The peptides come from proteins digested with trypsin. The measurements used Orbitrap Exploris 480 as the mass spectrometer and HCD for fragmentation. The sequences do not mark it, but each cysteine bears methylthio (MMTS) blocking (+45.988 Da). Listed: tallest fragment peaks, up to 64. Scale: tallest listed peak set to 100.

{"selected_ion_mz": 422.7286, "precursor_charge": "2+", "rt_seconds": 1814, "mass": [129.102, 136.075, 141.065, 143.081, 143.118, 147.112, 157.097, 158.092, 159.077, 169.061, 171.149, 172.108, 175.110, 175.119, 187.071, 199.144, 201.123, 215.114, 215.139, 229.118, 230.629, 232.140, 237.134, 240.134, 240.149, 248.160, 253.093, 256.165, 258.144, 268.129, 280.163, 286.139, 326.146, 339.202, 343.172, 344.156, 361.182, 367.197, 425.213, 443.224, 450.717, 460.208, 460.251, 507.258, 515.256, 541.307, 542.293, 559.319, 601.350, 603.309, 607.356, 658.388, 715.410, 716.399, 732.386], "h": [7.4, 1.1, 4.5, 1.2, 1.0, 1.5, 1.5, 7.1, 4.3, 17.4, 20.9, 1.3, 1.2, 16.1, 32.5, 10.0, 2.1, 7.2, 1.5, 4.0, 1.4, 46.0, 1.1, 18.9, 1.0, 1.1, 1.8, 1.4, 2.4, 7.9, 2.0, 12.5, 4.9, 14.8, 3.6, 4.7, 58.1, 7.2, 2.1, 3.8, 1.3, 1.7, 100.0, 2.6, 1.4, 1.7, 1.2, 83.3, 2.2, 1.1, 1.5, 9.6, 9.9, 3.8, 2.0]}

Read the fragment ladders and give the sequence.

The 2+ precursor ion, m/z 422.7286, has neutral mass 843.443 Da.

y ladder as read from the C-terminus, with water plus a proton (19.018) as the base:
y1 175.119: +156.101 = R
y2 232.140: +57.021 = G
y3 361.182: +129.042 = E
y4 460.251: +99.069 = V
y5 559.319: +99.068 = V
y6 658.388: +99.069 = V
y7 715.410: +57.022 = G
What is left from the last y ion to MH+: 129.04 = E

Take a proton (1.007) as the start and read the b series from the N-terminus:
b? 187.071: +186.064 = a gap consistent with W, or A + D, or E + G
b? 286.139: +99.068 = V

Matched peptide: EGVVVEGR. Calculated mass: 843.445 Da.

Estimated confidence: 0.99
Peak annotations: y1 at 175.119; y2 at 232.140; y3 at 361.182; y4 at 460.251; y4++ at 230.629; y5 at 559.319; y5++ at 280.163; y6 at 658.388; y7 at 715.410; b2 at 187.071; b3 at 286.139; y1-NH3 at 158.092; y2-NH3 at 215.114; y3-H2O at 343.172; y3-NH3 at 344.156; y4-NH3 at 443.224; y5-H2O at 541.307; y5-NH3 at 542.293; b2-H2O at 169.061; b3-H2O at 268.129; b4-H2O at 367.197; a2 at 159.077; a3 at 258.144; GV-CO internal at 129.102; GV internal at 157.097; VV-CO internal at 171.149; VV internal at 199.144; VE-CO internal at 201.123; VE internal at 229.118; GVV internal at 256.165